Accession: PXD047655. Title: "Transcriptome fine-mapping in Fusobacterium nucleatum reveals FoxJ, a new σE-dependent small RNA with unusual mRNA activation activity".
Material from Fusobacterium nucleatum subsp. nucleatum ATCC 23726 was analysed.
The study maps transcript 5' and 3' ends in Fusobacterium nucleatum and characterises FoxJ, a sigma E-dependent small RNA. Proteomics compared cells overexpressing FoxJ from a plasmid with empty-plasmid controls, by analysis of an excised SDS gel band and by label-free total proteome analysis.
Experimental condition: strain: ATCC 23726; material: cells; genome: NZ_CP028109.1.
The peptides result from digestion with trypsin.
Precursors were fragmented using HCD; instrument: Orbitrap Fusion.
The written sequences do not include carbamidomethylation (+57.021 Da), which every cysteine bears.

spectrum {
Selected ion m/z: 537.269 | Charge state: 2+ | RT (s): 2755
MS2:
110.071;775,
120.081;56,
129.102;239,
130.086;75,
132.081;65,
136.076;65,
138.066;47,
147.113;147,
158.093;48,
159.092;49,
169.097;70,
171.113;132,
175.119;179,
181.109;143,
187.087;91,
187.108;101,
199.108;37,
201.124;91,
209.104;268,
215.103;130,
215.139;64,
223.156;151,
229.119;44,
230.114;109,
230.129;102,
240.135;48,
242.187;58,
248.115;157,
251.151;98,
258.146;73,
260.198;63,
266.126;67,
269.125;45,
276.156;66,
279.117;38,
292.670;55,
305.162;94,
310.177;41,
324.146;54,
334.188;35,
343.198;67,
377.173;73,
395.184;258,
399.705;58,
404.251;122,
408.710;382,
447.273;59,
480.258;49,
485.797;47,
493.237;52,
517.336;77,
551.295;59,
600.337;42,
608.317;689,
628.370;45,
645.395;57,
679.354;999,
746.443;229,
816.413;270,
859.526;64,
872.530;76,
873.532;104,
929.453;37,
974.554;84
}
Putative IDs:
1. AWHAGASAFR (confidence 99%)
Modifications: none
Explained intensity: 58%
Bond coverage: 6 of 9
Protein: N-acetylmuramoyl-L-alanine amidase (amiD, D5RC64)
Organism: Fusobacterium nucleatum
Order not fixed by the main ion series: A1-W2, S7-F9
Fragment matches: immonium H = 110.071, immonium F = 120.081, y1-NH3 = 158.093, immonium W = 159.092, y1 = 175.119, HA-CO internal = 181.109, HA internal = 209.104, ASA internal = 230.114, a2 = 230.129, HAG internal = 266.126, y2-NH3 = 305.162, WH internal = 324.146, b3-H2O = 377.173, b3 = 395.184, y8-H2O²⁺ = 399.705, y8²⁺ = 408.710, y4 = 480.258, y9-NH3²⁺ = 493.237, y5 = 551.295, y6 = 608.317, y7 = 679.354, y8 = 816.413